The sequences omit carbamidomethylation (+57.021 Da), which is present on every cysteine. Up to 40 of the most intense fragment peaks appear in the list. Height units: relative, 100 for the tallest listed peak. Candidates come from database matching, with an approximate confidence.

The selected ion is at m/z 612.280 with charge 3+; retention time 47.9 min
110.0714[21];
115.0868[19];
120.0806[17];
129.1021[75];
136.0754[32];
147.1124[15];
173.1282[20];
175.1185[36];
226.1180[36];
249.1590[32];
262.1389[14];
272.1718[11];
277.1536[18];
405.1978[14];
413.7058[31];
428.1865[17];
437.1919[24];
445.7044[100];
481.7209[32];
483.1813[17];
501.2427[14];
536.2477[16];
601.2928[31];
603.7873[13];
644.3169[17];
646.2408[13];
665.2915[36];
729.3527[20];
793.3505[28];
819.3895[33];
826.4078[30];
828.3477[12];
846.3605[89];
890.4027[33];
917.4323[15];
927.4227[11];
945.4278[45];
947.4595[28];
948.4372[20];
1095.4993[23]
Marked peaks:
Imm-H: 110.0714
Imm-Y: 136.0754
a2: 173.1282
y1: 175.1185
int. PQ: 226.1180
int. LY-28: 249.1590
int. LY: 277.1536
y7-64^2: 413.7058
y7-17^2: 437.1919
y7^2: 445.7044
int. HTED: 483.1813
b4: 501.2427
y4: 536.2477
y5-64: 601.2928
y5: 665.2915
y6-64: 729.3527
y6: 793.3505
y7-64: 826.4078
b7-18: 828.3477
b7: 846.3605
y7: 890.4027
a8: 917.4323
b8-18: 927.4227
b8: 945.4278
Best hit: SLYHTEDVPQEM(ox)VDR - confident
Modifications: oxidation on M12; Formula: C77H119N21O29S; Explained intensity: 67%; Backbone bonds with an ion: 7 of 14; Protein: Eukaryotic translation initiation factor 3 subunit E (AXG93_3960s1480, A0A176VI58); Position in protein: 60-74; Neutral mass: 1833.818 Da

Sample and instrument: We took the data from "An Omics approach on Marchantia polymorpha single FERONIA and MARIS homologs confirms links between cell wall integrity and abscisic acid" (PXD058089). Species sampled: Marchantia polymorpha. Sample details: run type: fraction series; material: thallus with rhizoids; pooled conditions: Tak-1, Tak-2, Mpfer-1, Mpmri-1; extract: strong cation exchange fractionation; fraction: SCX fraction 7. The sample was digested using trypsin. Precursors were fragmented using HCD; instrument: Q Exactive Plus.